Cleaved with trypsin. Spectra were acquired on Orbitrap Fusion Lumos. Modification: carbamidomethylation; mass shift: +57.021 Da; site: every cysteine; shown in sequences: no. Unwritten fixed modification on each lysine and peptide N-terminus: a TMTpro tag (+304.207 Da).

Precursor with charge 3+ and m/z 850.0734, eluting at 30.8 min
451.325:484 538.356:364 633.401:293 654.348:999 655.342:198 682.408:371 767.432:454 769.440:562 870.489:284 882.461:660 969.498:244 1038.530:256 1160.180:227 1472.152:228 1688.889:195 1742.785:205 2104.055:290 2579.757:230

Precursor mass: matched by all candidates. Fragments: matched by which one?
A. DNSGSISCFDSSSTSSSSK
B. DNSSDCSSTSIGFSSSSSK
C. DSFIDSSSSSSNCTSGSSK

DSFIDSSSSSSNCTSGSSK, candidate C.

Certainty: very high, 99%
Fragment ions: {"y1": 451.325, "y2": 538.356, "b3": 654.348, "y4": 682.408, "b4": 767.432, "y5": 769.440, "y6": 870.489, "b5": 882.461, "b6": 969.498, "b7-H2O": 1038.530}